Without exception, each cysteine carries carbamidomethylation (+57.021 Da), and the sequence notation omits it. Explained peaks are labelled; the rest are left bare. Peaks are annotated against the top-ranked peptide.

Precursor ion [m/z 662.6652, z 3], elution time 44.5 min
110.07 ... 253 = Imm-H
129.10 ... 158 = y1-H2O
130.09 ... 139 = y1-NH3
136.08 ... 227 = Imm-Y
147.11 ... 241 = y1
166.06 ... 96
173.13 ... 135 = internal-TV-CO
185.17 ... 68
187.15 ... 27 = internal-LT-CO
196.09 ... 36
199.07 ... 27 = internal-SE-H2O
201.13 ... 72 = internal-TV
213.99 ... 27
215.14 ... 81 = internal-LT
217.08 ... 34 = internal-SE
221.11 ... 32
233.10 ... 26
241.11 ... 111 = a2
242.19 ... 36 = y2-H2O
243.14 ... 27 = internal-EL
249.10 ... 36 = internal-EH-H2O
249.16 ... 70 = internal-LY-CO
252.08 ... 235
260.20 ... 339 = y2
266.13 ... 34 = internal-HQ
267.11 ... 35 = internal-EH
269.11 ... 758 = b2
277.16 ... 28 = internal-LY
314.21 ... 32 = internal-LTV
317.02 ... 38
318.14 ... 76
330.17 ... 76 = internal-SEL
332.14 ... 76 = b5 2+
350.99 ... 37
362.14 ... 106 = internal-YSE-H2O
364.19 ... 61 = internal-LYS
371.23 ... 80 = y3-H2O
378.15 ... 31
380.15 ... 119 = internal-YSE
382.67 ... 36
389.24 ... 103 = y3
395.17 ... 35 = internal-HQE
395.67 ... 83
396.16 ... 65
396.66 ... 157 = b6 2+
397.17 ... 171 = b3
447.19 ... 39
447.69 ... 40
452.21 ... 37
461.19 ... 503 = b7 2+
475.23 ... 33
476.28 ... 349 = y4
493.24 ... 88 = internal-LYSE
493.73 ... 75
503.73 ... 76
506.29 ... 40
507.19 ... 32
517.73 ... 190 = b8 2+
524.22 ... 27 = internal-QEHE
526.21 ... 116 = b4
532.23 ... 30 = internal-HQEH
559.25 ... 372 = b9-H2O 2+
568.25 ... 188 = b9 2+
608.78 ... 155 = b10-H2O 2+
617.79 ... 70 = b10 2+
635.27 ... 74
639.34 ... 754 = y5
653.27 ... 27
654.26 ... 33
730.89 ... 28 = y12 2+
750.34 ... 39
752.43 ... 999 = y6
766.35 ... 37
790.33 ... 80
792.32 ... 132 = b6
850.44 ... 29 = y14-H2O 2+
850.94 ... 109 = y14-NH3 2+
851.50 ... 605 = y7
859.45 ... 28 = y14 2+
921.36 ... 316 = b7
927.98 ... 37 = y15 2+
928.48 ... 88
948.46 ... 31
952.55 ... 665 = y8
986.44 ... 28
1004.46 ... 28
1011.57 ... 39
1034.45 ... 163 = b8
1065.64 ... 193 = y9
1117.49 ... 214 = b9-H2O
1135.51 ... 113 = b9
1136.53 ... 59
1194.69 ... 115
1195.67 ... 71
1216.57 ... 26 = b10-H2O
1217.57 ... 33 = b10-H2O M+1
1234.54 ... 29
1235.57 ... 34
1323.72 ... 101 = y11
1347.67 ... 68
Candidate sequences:
1. MHQEHEELTVLYSELK, probability 99%
PTMs: none
Chemical formula: C87H136N22O29S
Monoisotopic mass: 1984.9564 Da
Precursor error: +8.7 ppm
Backbone bonds with an ion: 15 of 15
Protein: Fc receptor-like protein 3 (FCRL3, Q96P31)
Organism: Homo sapiens
Neutral mass: 1984.974 Da
Stretches of unproven order: none

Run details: The biological source of the sample is Homo sapiens. Fragmentation method: HCD.